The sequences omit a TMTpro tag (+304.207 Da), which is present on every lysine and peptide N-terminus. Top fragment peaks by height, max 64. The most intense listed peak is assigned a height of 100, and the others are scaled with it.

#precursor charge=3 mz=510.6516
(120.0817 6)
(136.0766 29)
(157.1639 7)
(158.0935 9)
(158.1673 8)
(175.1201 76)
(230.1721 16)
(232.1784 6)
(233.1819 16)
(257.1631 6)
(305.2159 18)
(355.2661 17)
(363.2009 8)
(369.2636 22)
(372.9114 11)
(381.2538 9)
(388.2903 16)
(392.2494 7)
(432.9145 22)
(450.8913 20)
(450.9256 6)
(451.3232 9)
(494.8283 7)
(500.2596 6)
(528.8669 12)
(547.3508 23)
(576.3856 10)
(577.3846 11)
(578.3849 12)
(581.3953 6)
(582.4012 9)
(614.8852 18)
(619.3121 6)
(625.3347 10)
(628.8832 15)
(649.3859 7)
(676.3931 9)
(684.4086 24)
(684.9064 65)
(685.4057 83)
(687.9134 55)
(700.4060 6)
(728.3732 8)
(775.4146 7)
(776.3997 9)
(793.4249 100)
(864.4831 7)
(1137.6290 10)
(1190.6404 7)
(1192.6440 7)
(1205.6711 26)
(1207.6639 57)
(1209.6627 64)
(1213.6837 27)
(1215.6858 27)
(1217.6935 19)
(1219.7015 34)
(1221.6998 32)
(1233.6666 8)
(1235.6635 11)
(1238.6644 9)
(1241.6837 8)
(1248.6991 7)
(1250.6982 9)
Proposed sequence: KPATSYVR (secure, 99%)
PTMs: only the fixed ones
Molecular formula: C57[13C]14H118N14[15N]4O18
Explained intensity: 27%
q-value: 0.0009
Protein match: Large ribosomal subunit protein eL28 (Rpl28, P41105)
Residues: 72-79
Observed mass: 1528.933 Da
Matched peaks:
  793.4249 y(7)
  175.1201 y(1)
  136.0766 immonium Y
  547.3508 b(5)++
  369.2636 b(1)++
  305.2159 intact tag
  628.8832 b(6)++
  625.3347 y(5)
  776.3997 y(7)-NH3
  158.0935 y(1)-NH3
  494.8283 b(4)-H2O++
  775.4146 y(7)-H2O
  619.3121 internal-PATSYV
  257.1631 y(2)-NH3

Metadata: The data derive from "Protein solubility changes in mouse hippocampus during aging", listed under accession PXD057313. Material from Mus musculus was analysed. The sample: run type: fraction series; material: hippocampus; fraction: 14. enzyme=trypsin. MS/MS on Orbitrap Exploris 480, fragmentation by HCD.